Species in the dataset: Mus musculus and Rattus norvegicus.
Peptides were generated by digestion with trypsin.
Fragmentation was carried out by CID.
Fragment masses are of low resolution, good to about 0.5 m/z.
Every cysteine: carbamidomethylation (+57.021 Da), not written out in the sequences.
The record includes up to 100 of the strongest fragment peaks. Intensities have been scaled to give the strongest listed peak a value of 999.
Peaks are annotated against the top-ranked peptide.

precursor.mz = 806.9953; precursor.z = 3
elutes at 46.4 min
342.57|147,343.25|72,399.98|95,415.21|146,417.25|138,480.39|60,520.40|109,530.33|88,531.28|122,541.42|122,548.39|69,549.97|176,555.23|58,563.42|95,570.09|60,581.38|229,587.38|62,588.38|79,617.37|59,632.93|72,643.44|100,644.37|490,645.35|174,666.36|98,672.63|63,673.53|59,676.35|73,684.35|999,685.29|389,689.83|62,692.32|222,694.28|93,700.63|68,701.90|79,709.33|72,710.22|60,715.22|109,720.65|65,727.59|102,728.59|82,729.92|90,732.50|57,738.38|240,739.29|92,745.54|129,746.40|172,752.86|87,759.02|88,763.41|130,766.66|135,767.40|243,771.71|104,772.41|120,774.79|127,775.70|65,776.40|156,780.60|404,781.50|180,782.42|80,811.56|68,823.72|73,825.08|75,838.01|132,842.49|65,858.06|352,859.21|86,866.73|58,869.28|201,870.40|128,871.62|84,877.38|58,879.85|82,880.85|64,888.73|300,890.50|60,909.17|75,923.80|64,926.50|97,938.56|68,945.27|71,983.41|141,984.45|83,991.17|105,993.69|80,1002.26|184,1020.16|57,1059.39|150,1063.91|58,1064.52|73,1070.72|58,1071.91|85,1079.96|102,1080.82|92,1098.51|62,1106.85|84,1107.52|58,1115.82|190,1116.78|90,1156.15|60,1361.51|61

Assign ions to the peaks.
415.21 = y4, 530.33 = y5, 587.38 = y6, 684.35 = y7, 869.28 = y9, 926.50 = y10, 983.41 = y11, 1098.51 = y12, 549.97 = y12^2, 780.60 = y16^2, 838.01 = y17^2, 888.73 = y18^2, 1059.39 = y21^2, 1115.82 = y22^2, 417.25 = b3, 531.28 = b4, 644.37 = b5, 745.54 = b6, 666.36 = y7-H2O, 738.38 = b13-H2O^2, 1002.26 = y20^2 or b8-H2O, 645.35 = b5 M+1, 685.29 = y7 M+1, 870.40 = y9 M+1, 984.45 = y11 M+1

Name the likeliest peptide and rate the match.
[+42.0106]-M[+15.9949]LNNLTDCEDGDGGANPGDGNPK
Confidence: 0.99